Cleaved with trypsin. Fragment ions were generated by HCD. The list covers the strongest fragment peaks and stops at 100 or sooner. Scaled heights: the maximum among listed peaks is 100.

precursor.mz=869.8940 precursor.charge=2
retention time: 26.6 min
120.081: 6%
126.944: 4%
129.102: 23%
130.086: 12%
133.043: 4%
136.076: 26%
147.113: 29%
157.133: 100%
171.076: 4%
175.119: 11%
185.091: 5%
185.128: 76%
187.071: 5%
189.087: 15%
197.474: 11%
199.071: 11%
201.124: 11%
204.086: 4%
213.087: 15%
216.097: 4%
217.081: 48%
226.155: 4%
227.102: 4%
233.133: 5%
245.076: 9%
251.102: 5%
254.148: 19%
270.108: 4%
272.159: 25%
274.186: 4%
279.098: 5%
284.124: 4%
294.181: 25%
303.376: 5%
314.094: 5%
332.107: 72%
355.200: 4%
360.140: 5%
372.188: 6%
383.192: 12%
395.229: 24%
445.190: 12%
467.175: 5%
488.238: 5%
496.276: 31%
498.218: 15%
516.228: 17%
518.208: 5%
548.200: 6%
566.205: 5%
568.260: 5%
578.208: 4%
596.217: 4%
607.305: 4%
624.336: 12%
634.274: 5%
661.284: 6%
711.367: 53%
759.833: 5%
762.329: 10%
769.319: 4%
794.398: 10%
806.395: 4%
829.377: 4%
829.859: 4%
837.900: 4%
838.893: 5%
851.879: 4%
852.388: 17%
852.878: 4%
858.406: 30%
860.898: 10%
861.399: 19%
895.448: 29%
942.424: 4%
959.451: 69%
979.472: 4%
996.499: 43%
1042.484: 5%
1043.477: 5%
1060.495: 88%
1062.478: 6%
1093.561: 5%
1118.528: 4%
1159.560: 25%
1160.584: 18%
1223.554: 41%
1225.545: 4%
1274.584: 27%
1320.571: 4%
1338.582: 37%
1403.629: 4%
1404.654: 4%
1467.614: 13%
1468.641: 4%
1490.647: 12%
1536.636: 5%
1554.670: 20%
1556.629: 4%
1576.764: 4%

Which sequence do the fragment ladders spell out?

Precursor m/z = 869.8940, charge = 2+, neutral mass = 1737.773 Da.

y ions: C-terminus first, starting mass water plus a proton (19.018):
y1 147.113: +128.095 = K
y2 294.181: +147.068 = F
y3 395.229: +101.048 = T
y4 496.276: +101.047 = T
y5 624.336: +128.060 = Q
y6 711.367: +87.031 = S
y7 858.406: +147.039 = M(+15.99)
y8 959.451: +101.045 = T
y9 1060.495: +101.044 = T
y10 1223.554: +163.059 = Y
y11 1338.582: +115.028 = perhaps D
y12 1467.614: +129.032 = E
Final y -> MH+: 271.17 = a gap that this step does not resolve

b ladder (N-terminus first), start = proton (1.007):
b2 185.128: +184.121 = a gap (could be A + L/I, in either order)
b3 272.159: +87.031 = S
b5 516.228: +244.069 = a gap (could be D + E, or M(+15.99) + P, in either order)

From these steps alone: [gap 184.121]SE[gap 115.028]YTTM[Oxidation]SQTTFK.

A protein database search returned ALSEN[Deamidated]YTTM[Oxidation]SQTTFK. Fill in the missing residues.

Gap 184.121 -> AL (184.121)
Gap 115.028 -> N[Deamidated] (115.027)
The whole peptide comes to 1737.777 Da, against 1737.773 measured.

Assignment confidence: 99%
Peaks accounted for: 147.113 y1 | 294.181 y2 | 395.229 y3 | 496.276 y4 | 624.336 y5 | 711.367 y6 | 858.406 y7 | 959.451 y8 | 1060.495 y9 | 1223.554 y10 | 1338.582 y11 | 1467.614 y12 | 1554.670 y13 | 185.128 b2 | 272.159 b3 | 516.228 b5 | 129.102 y1-H2O | 130.086 y1-NH3 | 607.305 y5-NH3 | 794.398 y7-CH4SO | 895.448 y8-CH4SO | 942.424 y8-NH3 | 996.499 y9-CH4SO | 1042.484 y9-H2O | 1043.477 y9-NH3 | 1159.560 y10-CH4SO | 1274.584 y11-CH4SO | 1320.571 y11-H2O | 1403.629 y12-CH4SO | 1536.636 y13-H2O | 769.319 y13-NH3^2 | 254.148 b3-H2O | 383.192 b4-H2O | 498.218 b5-H2O | 661.284 b6-H2O | 762.329 b7-H2O | 157.133 a2 | 837.900 precursor-CH4SO^2 | 860.898 precursor-H2O^2 | 189.087 SE-CO internal | 199.071 SE-H2O internal | 201.124 LS internal | 216.097 SQ internal | 217.081 SE internal | 245.076 EN[Deamidated] internal | 251.102 N[Deamidated]Y-CO internal | 279.098 N[Deamidated]Y internal | 332.107 SEN[Deamidated] internal | 445.190 LSEN[Deamidated] internal | 120.081 immonium F | 136.076 immonium Y | 861.399 precursor-H2O^2 M+1